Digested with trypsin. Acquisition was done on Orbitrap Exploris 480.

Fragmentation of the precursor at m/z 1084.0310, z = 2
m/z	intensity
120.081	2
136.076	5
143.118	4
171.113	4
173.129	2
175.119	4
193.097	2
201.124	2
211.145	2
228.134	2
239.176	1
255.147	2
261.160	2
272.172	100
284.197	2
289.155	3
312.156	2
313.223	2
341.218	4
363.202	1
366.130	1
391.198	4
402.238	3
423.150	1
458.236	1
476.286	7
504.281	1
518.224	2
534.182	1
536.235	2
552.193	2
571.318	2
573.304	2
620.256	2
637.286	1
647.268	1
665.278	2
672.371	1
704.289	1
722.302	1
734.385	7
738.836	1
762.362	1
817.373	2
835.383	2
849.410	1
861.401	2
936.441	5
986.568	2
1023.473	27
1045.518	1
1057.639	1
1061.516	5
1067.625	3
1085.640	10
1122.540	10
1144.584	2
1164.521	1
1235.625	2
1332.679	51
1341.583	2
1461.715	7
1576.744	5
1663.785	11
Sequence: GILGYSDEPLVSSDYIADPR (99%)
Mods: none
Molecular formula: C96H147N23O34
Monoisotopic mass: 2166.0481 Da
Matched intensity: 80%
Bonds covered: 17 of 19
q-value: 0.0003
Peak identities: 136.076 is Imm-Y, 143.118 is a2, 171.113 is b2, 175.119 is y1, 211.145 is int(PL), 255.147 is y2-NH3, 272.172 is y2, 284.197 is b3, 313.223 is a4, 341.218 is b4, 366.130 is int(YSD), 423.150 is int(GYSD), 458.236 is y4, 476.286 is a5, 504.281 is b5, 571.318 is y5, 573.304 is b6-H2O, 734.385 is y6, 817.373 is b8-H2O, 835.383 is b8, 849.410 is y7, 936.441 is y8, 1023.473 is y9, 1045.518 is b10, 1122.540 is y10, 1144.584 is b11, 1235.625 is y11, 1332.679 is y12, 1461.715 is y13, 1576.744 is y14, 1663.785 is y15